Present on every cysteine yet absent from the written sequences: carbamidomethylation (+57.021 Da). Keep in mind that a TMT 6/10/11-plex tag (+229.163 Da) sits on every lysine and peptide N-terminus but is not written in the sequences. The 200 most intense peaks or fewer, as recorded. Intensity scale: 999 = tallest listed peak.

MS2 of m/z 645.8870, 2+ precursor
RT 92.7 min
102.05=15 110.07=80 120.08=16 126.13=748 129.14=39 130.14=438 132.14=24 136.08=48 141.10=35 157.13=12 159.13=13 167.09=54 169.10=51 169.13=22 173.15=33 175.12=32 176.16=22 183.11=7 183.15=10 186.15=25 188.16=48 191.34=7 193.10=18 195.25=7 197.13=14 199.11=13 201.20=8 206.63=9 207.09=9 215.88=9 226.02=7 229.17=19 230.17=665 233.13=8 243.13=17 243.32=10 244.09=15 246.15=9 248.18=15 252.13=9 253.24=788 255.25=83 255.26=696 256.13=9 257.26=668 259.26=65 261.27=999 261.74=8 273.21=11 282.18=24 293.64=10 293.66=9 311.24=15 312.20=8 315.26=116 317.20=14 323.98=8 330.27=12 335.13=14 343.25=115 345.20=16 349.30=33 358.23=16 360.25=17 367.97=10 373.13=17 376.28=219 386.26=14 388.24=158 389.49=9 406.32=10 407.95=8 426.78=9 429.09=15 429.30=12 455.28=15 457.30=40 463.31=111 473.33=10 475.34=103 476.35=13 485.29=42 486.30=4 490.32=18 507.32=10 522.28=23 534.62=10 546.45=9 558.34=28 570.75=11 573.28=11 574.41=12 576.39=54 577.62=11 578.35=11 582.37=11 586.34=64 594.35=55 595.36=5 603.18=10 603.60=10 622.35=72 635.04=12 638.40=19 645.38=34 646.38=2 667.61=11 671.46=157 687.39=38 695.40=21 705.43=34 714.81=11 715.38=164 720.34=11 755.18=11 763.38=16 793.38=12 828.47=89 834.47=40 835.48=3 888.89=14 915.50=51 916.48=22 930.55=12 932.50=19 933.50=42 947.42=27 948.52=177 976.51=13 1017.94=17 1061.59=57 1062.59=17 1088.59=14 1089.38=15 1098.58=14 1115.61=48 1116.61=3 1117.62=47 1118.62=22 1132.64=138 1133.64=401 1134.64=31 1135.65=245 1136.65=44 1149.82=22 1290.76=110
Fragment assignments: 376.28: y_1; 463.31: y_2; 576.39: y_3; 705.43: y_4; 834.47: y_5; 948.52: y_6; 343.25: b_1; 457.30: b_2; 586.34: b_3; 715.38: b_4; 828.47: b_5; 915.50: b_6; 315.26: a_1; 429.30: a_2; 558.34: a_3; 687.39: a_4; 1290.76: parent; 102.05: imm E; 230.17: intact tag; 126.13: reporter ion; 129.14: reporter ion; 130.14: reporter ion; 835.48: y_5 iso1
Rank 1: INEELSK
Reliability: 95%
Modified residues: only the fixed ones
Theoretical neutral mass: 1289.7597 Da
Mass error: -0.2 ppm
Intensity explained: 34%
Bond coverage: 6 of 6
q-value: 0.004
Precursor neutral mass: 1289.759 Da

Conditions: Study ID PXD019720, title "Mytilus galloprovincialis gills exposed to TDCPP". The analysed material came from Mytilus galloprovincialis. Sample conditions: run type: fraction series; material: gills; mixed conditions: control, solvent control (acetone) and TDCPP 10 µg/L at 7 and 28 days; extract: high pH reversed-phase peptide fraction; fraction: fraction 4. Digested with trypsin. Acquired on LTQ Orbitrap Elite.